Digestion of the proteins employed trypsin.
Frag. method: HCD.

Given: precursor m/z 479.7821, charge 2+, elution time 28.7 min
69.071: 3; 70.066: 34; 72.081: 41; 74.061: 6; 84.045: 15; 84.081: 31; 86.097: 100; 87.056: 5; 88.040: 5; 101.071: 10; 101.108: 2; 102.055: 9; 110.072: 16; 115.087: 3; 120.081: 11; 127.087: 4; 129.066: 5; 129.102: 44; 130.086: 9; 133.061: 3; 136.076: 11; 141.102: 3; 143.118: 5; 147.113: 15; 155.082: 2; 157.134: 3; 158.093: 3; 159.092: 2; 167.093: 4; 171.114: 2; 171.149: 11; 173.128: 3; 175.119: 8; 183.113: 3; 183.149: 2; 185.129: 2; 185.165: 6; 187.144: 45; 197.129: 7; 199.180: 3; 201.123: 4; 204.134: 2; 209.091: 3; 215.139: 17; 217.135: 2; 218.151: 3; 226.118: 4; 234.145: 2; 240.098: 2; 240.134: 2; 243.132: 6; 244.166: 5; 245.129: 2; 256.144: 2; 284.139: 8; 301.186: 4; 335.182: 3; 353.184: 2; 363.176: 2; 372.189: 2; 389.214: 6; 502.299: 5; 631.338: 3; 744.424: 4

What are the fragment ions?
{"74.06": "a1", "84.05": "imm E-H2O", "84.08": "imm K-NH3", "86.10": "imm L/I", "87.06": "imm N", "101.11": "imm K", "102.06": "imm E", "129.10": "y1-H2O", "130.09": "y1-NH3", "147.11": "y1", "187.14": "a2", "197.13": "b2-H2O", "201.12": "y2-NH3", "215.14": "b2", "218.15": "y2", "372.19": "y4-NH3", "389.21": "y4", "502.30": "y5", "631.34": "y6", "744.42": "y7"}

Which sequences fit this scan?
TLLEIGNAK (prob. 99%)

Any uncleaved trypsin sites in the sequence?
Missed sites: 0.

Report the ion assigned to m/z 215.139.
m/z 215.139 represents b2, namely the first 2 residues (TL), charge 1+.